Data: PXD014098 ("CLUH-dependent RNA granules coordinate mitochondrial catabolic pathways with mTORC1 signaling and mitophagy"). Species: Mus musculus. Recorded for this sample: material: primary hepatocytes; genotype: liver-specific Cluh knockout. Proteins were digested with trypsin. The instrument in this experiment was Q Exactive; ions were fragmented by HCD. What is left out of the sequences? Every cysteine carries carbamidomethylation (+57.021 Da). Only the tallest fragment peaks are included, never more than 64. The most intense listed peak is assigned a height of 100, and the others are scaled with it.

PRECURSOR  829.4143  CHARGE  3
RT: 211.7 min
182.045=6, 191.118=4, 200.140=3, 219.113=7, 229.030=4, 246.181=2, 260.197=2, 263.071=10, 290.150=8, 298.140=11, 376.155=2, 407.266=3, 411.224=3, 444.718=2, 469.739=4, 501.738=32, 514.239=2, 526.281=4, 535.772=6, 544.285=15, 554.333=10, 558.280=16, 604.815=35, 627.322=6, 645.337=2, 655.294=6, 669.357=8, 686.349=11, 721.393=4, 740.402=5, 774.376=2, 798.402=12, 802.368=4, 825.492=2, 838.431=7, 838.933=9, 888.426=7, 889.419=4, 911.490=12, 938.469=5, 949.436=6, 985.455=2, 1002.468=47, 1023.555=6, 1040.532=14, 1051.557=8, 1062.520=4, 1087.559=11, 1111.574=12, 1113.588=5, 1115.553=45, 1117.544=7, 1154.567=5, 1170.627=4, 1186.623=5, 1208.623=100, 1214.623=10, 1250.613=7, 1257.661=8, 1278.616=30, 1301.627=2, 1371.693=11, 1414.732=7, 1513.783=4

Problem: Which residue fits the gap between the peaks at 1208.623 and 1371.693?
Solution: That is a gap of 163.070, so it matches tyrosine (Y) (residue mass 163.063).

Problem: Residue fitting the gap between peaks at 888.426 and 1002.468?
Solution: A gap of 114.042 fits asparagine (N), residue mass 114.043.

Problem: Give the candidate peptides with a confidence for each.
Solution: DM[+15.9949]IIRGGENIYPAELEDFFLK
Estimated confidence: very high

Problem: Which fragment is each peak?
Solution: 260.197 y_2; 263.071 b_2; 298.140 internal PAE; 376.155 b_3; 407.266 y_3; 411.224 internal PAEL; 444.718 b_8++; 501.738 b_9++; 554.333 y_4; 558.280 b_10++; 604.815 y_10++; 645.337 b_5; 655.294 internal PAELED; 669.357 y_5; 686.349 y_11++; 798.402 y_6; 888.426 b_8; 911.490 y_7; 938.469 b_9-CH4SO; 1002.468 b_9; 1040.532 y_8; 1051.557 b_10-CH4SO; 1087.559 a_10; 1111.574 y_9; 1115.553 b_10; 1208.623 y_10; 1214.623 b_11-CH4SO; 1278.616 b_11; 1371.693 y_11

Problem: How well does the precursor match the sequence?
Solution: From the calculated m/z, 829.4139, an error of +0.5 ppm follows.

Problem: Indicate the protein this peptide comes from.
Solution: Medium-chain acyl-CoA ligase ACSF2, mitochondrial (Acsf2, Q8VCW8), residues 511 to 531.